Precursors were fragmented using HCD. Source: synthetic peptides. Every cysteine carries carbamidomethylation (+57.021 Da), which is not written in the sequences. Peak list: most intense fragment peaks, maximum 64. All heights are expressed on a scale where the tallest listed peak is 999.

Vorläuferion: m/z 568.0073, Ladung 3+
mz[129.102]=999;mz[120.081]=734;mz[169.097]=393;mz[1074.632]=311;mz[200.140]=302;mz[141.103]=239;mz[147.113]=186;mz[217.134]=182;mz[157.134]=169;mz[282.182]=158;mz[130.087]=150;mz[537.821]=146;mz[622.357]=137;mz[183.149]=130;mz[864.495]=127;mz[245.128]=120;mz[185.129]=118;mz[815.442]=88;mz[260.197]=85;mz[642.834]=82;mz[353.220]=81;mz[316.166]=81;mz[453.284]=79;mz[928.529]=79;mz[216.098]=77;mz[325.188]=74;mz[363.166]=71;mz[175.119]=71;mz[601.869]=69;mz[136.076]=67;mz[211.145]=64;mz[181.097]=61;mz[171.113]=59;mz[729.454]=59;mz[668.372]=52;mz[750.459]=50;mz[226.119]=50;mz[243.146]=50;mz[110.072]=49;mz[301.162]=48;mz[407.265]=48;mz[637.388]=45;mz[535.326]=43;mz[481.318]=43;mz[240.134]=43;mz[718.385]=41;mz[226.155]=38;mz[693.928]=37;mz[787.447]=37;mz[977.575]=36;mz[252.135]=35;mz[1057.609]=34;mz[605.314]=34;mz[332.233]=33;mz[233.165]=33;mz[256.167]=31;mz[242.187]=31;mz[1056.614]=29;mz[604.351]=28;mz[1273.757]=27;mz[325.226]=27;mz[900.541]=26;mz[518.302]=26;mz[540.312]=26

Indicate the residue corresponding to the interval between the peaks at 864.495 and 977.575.
The gap equals 113.080 and corresponds to leucine or isoleucine (L/I), which has a residue mass of 113.084.

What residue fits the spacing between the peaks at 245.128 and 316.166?
The interval measures 71.038 and matches alanine (A), residue mass 71.037.

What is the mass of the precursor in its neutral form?
That works out to 1701.000 Da: (m/z − 1.00728) × 3.

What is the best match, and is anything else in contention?
FPAIAKPINKSQFIK
Posterior probability: 99%
Next best: none

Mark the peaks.
120.08	F immonium
129.10	y1-H2O
130.09	y1-NH3
147.11	y1
217.13	a2
242.19	y2-H2O
245.13	b2
256.17	internal AIA
260.20	y2
282.18	internal PAI
316.17	b3
325.19	internal PIN
353.22	internal PAIA
363.17	internal SQF
407.27	y3
453.28	internal KPIN
481.32	internal PAIAK
518.30	y4-NH3
535.33	y4
537.82	y9^2
540.31	internal PINKS
601.87	y10^2
604.35	y5-H2O
622.36	y5
637.39	y11^2
668.37	internal PINKSQ
693.93	y12^2
729.45	y13^2
750.46	y6
864.50	y7
977.58	y8
1056.61	y9-H2O
1057.61	y9-NH3
1074.63	y9
1273.76	y11

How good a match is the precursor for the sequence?
With a calculated m/z of 568.0065, the error comes to +1.4 ppm.

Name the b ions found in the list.
b2 and b3.